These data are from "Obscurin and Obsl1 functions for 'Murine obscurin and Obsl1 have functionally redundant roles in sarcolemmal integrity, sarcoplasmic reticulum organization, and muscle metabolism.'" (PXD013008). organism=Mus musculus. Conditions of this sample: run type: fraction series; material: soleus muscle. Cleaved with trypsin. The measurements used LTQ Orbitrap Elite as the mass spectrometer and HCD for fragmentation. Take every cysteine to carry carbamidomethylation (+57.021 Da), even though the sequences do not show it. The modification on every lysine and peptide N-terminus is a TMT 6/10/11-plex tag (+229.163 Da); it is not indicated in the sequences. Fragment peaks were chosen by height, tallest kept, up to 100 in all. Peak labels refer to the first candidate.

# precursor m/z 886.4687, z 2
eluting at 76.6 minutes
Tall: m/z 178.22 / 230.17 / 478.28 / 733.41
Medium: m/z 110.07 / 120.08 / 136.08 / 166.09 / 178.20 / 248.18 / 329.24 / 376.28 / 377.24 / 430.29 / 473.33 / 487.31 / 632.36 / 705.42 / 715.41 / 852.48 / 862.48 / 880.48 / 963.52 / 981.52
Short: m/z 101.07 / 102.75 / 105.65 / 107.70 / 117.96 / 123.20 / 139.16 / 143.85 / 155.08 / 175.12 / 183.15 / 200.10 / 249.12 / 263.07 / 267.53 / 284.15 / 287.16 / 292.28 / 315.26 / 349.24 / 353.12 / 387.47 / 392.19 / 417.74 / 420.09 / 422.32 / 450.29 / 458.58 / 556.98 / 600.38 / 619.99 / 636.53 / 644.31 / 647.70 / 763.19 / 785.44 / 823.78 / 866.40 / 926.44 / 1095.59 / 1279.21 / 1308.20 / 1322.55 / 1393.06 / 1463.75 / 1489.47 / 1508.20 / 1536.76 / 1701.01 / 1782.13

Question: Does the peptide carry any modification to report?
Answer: No modification to report.

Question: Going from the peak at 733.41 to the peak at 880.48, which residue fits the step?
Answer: A residue mass of 147.07, that of phenylalanine (F), matches the observed gap of 147.07.

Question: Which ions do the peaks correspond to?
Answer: 166.09 (y1), 377.24 (b1), 478.28 (b2), 632.36 (b4), 733.41 (b5), 880.48 (b6), 981.52 (b7), 715.41 (b5-H2O), 862.48 (b6-H2O), 963.52 (b7-H2O), 349.24 (a1), 450.29 (a2), 705.42 (a5), 852.48 (a6), 101.07 (imm Q), 120.08 (imm F), 230.17 (intact tag)

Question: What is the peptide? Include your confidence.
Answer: FTPGTFTNQIQAAF
Certainty: near certain

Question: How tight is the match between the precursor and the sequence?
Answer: The error is +4.8 ppm relative to the theoretical m/z of 886.4645.